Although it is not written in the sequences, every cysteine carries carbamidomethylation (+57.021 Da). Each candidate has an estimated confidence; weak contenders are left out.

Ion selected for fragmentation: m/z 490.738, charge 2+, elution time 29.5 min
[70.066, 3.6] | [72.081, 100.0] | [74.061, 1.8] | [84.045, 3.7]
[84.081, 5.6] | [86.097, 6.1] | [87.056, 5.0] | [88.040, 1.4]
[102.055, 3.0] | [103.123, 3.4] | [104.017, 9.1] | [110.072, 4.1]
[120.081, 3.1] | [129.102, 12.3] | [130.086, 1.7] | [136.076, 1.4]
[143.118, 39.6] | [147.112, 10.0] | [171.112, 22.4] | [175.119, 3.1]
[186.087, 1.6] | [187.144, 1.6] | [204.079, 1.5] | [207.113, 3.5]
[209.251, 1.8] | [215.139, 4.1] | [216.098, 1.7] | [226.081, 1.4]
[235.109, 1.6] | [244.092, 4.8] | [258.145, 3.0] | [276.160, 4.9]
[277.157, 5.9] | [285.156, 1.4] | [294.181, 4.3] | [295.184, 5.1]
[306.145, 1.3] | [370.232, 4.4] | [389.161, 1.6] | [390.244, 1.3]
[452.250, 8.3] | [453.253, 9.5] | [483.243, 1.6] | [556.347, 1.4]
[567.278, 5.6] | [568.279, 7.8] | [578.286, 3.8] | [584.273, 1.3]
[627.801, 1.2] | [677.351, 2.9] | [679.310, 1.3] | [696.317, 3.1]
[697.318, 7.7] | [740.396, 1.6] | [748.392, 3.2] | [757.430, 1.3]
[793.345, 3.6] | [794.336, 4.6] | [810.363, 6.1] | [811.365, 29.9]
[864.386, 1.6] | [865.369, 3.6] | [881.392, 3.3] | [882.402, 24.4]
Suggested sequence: VANEDGTFK
Reliability: 99%
PTMs: none | Calculated monoisotopic mass: 979.4611 Da | Intensity explained: 59% | Backbone bonds with an ion: 7 of 8 | Residues the ladder does not order: G6-T7
Assignments: 147.112 -> y1 | 294.181 -> y2 | 452.250 -> y4 | 567.278 -> y5 | 696.317 -> y6 | 810.363 -> y7 | 881.392 -> y8 | 171.112 -> b2 | 285.156 -> b3 | 129.102 -> y1-H2O | 130.086 -> y1-NH3 | 277.157 -> y2-NH3 | 143.118 -> a2 | 186.087 -> int. AN | 216.098 -> int. NE-CO | 226.081 -> int. NE-H2O | 244.092 -> int. NE | 306.145 -> int. GTF | 72.081 -> imm V | 74.061 -> imm T | 84.045 -> imm E-H2O | 84.081 -> imm K-NH3 | 87.056 -> imm N | 88.040 -> imm D | 102.055 -> imm E | 120.081 -> imm F

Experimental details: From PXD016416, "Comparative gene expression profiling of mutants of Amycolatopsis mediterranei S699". Biological source: Amycolatopsis mediterranei S699. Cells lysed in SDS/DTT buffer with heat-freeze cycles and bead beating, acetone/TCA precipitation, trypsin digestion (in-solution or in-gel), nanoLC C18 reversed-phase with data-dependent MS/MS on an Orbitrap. The digest was prepared with trypsin. Note that the instrument was Q Exactive.